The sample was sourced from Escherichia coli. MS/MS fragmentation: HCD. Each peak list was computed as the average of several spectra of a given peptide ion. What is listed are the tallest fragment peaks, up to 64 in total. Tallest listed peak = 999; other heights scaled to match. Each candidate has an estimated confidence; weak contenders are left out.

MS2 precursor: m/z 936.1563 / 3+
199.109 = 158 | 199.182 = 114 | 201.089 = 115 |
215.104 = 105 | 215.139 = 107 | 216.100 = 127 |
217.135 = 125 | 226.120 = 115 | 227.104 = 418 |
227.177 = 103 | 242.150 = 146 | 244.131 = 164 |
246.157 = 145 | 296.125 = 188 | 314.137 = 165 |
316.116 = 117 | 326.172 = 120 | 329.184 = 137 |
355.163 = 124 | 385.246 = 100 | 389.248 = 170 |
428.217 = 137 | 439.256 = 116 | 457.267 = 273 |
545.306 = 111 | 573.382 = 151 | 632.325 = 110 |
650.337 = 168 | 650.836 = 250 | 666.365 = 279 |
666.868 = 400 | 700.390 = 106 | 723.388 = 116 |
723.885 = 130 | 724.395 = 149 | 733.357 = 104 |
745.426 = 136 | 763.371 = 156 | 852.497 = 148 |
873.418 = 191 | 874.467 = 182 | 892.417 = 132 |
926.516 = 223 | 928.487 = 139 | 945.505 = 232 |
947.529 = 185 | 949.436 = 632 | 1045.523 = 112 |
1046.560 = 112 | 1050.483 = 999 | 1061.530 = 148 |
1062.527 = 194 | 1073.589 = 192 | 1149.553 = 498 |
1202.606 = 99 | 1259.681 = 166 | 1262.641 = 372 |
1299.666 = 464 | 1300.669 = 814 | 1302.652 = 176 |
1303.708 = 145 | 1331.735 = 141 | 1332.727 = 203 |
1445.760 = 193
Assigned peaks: 329.18 (int SQL); 389.25 (y3); 632.33 (y5); 723.39 (b14^2); 723.89 (b14^2 iso1); 724.40 (b14^2 iso2); 763.37 (y6); 892.42 (y7); 949.44 (y8); 1050.48 (y9); 1149.55 (y10); 1262.64 (y11); 1445.76 (b14)
What it could be:
#1 VKSIVSQLAFADGEVLVTGEMNELEK [0.90]
Modified residues: none
Molecular formula: C123H204N30O42S
Theoretical neutral mass: 2805.4470 Da
Matched intensity: 29%
Cleavages seen: 9 of 25
Stretches of unproven order: V1-E14, N22-E23, L24-K26